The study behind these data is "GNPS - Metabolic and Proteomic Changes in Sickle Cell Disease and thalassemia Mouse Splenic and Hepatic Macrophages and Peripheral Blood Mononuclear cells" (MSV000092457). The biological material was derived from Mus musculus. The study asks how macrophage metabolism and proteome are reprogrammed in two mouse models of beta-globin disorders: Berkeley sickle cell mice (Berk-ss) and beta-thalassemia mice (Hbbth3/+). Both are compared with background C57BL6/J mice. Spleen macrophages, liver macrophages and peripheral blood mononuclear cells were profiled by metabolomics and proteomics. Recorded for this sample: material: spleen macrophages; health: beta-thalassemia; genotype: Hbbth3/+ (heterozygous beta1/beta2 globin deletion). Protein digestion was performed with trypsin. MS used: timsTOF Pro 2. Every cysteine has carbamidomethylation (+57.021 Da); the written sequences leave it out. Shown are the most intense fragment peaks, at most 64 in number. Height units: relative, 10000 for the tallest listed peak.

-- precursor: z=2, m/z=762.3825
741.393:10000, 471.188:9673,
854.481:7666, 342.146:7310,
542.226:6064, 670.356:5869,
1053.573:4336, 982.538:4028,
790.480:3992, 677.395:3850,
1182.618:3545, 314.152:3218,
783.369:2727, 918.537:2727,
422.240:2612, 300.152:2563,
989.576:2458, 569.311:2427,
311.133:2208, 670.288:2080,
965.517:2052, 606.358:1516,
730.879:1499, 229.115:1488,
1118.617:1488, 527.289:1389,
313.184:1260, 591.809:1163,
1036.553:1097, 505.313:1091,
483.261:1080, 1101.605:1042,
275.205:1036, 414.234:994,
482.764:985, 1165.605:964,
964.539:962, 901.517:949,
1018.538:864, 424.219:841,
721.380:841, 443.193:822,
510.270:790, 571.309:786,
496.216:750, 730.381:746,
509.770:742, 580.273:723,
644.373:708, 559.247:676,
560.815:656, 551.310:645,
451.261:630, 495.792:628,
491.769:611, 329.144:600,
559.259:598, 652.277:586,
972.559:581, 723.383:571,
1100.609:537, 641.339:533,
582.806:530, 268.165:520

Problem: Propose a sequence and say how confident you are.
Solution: (-17.03)-QMVEAQLATFM(+15.99)KK
Reliability: very strong, 99%

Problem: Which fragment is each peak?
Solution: 275.205 [y2], 300.152 [int. VEA], 311.133 [int. EAQ-H2O], 313.184 [int. AQL], 314.152 [a3], 329.144 [int. EAQ], 342.146 [b3], 414.234 [int. QLAT], 422.240 [y3], 443.193 [a4], 471.188 [b4], 482.764 [y8-H2O++], 483.261 [y8-NH3++], 491.769 [y8++], 505.313 [y4-CH4SO], 527.289 [y9++], 542.226 [b5], 569.311 [y4], 582.806 [y10-H2O++], 591.809 [y10++], 606.358 [y5-CH4SO], 641.339 [y11++], 652.277 [b6-H2O], 670.288 [b6], 670.356 [y5], 677.395 [y6-CH4SO], 723.383 [y6-H2O], 730.381 [precursor-CH4SO++], 741.393 [y6], 783.369 [b7], 790.480 [y7-CH4SO], 854.481 [y7], 918.537 [y8-CH4SO], 964.539 [y8-H2O], 965.517 [y8-NH3], 982.538 [y8], 989.576 [y9-CH4SO], 1036.553 [y9-NH3], 1053.573 [y9], 1118.617 [y10-CH4SO], 1165.605 [y10-NH3], 1182.618 [y10]